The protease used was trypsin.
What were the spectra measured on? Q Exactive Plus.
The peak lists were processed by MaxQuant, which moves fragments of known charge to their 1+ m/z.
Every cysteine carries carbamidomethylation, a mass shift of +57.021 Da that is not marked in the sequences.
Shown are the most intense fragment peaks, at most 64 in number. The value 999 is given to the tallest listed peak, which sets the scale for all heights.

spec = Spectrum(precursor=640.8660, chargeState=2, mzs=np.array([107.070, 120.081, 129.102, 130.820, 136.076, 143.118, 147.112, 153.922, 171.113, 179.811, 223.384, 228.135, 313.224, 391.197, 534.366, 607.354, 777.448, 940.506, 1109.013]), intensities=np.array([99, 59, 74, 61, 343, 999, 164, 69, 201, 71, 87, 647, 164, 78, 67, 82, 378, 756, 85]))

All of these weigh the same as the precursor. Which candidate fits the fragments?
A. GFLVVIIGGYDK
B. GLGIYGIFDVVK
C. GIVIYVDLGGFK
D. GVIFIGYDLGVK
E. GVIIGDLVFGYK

Pick B, GLGIYGIFDVVK. Matched b and y ions: 1 for A, 6 for B, 2 for C, 1 for D and 1 for E.

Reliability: almost certain, 99%
Matched peaks: 120.081 immonium F | 129.102 y1-H2O | 136.076 immonium Y | 143.118 a2 | 147.112 y1 | 171.113 b2 | 228.135 b3 | 391.197 internal GIYG | 607.354 y5 | 777.448 y7 | 940.506 y8